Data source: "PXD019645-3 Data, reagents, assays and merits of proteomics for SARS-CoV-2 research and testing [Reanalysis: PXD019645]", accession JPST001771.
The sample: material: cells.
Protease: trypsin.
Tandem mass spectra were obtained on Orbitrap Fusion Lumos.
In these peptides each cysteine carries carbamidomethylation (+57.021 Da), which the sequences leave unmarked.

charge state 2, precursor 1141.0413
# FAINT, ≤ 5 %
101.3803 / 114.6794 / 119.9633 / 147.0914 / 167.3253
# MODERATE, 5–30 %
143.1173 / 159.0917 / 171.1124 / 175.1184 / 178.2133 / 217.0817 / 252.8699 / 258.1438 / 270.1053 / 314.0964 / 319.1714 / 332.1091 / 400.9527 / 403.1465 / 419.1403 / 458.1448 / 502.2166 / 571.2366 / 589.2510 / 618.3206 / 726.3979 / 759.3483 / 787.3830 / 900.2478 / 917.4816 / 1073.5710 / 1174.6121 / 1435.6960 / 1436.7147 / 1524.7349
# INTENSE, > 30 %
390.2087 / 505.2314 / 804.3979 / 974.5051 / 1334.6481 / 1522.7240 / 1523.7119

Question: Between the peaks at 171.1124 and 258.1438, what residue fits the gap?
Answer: The residue matching the gap of 87.0314 is serine (S), residue mass 87.0320.

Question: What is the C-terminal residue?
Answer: Residue: arginine (R).

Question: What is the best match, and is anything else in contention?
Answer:
* VASEDSGLSTCTVGLWIDAGSR (confident)

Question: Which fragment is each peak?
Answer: 143.1173: a2, 159.0917: imm. W, 171.1124: b2, 175.1184: y1, 217.0817: int(SE), 258.1438: b3, 314.0964: int(SED-H2O), 319.1714: y3, 332.1091: int(SED), 390.2087: y4, 403.1465: int(ASED), 419.1403: int(SEDS), 502.2166: b5, 505.2314: y5, 571.2366: b6-H2O, 589.2510: b6, 618.3206: y6, 759.3483: b8, 804.3979: y7, 917.4816: y8, 974.5051: y9, 1073.5710: y10, 1174.6121: y11, 1334.6481: y12, 1435.6960: y13, 1522.7240: y14

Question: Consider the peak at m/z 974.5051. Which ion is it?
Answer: The ion at m/z 974.5051 is y9, corresponding to the last 9 residues (GLWIDAGSR), charge 1+.

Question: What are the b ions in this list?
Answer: b2, b3, b5, b6 and b8.

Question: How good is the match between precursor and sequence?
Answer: The expected m/z is 1141.0419, making the error -0.5 ppm.

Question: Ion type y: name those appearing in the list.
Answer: y1, y3, y4, y5, y6, y7, y8, y9, y10, y11, y12, y13 and y14.